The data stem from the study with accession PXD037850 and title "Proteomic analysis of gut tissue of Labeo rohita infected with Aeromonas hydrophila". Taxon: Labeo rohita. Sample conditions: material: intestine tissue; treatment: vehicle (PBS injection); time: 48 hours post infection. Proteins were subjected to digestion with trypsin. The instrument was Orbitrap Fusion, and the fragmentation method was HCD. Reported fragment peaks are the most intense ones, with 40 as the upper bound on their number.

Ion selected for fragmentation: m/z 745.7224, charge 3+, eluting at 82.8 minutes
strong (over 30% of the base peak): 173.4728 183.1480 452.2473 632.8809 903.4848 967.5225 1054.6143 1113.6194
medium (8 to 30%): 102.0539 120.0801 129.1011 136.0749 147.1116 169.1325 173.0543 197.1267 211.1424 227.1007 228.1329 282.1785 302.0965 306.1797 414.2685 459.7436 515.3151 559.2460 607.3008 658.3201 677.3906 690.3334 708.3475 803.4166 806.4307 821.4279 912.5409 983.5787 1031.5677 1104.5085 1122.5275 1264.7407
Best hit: DGEPVIC(cam)HTLPLPEGFQVVK
Est. probability: 0.90
Close rivals: none found
Modified residues: carbamidomethylation on C7
Formula: C101H159N25O30S
Monoisotopic mass: 2234.1405 Da
Matched intensity: 46%
Cleavages seen: 7 of 19
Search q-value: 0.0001
Precursor neutral mass: 2234.145 Da
Residues whose order the peaks leave open: D1-G2, P4-L10, P11-L12, G15-V19
Fragment matches: 102.0539: imm(E), 120.0801: imm(F), 129.1011: y_1-H2O, 147.1116: y_1, 173.0543: b_2, 302.0965: b_3, 452.2473: y_8 2+, 559.2460: int. PEGFQ, 607.3008: int. PVIC(cam)H, 677.3906: y_6, 708.3475: int. PVIC(cam)HT, 806.4307: y_7, 903.4848: y_8, 967.5225: y_17 2+, 1104.5085: b_10-H2O, 1113.6194: y_10
Further peaks fit a co-eluting peptide: LNPLAAGLNLTPGLK [z=2] - 228.1329: b_2, 414.2685: y_4, 515.3151: y_5, 912.5409: y_9, 983.5787: y_10, 1054.6143: y_11